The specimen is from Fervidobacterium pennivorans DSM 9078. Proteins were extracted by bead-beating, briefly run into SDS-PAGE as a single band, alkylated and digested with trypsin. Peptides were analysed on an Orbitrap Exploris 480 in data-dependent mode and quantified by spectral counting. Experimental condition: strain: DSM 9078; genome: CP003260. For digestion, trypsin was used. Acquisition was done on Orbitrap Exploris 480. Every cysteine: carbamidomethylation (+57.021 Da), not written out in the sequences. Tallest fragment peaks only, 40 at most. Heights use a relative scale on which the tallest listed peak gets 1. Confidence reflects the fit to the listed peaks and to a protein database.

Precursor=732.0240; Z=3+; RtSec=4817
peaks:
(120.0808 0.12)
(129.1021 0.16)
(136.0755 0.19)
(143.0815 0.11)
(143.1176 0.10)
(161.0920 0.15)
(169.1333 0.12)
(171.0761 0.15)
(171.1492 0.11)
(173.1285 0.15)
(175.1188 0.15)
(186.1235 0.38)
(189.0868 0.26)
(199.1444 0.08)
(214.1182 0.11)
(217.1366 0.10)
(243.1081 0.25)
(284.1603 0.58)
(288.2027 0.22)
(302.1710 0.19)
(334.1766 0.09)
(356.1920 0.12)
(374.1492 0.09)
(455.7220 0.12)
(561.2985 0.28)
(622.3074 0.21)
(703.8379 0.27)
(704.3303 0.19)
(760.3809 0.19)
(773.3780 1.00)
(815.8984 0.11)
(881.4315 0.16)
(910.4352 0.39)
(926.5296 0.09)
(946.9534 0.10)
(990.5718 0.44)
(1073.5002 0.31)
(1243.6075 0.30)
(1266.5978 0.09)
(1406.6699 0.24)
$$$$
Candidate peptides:
  STLMNQLYGLYHPDSGEIR (0.99)
Modifications: none | Molecular formula: C96H148N26O31S | Monoisotopic mass: 2193.0525 Da | Precursor error: -1.0 ppm | Backbone bonds with an ion: 12 of 18 | From protein: ATPase component of uncharacterized ABC-type transporter (Ferpe_0005, H9U9H5) | Location: 63-81 | Taxon: Fervidobacterium pennivorans
Peaks accounted for: 136.08 imm Y, 161.09 a(2), 171.08 b(2)-18, 175.12 y(1), 189.09 b(2), 243.11 NQ internal, 284.16 b(3)-18, 288.20 y(2), 302.17 b(3), 334.18 LYG internal, 356.19 NQL internal, 374.15 MNQ internal, 455.72 y(8)^2, 561.30 y(5), 622.31 y(11)^2, 703.84 y(12)^2, 760.38 y(13)^2, 773.38 y(7), 815.90 y(14)-17^2, 881.43 y(15)^2, 910.44 y(8), 946.95 y(16)^2, 1073.50 y(9), 1243.61 y(11), 1406.67 y(12)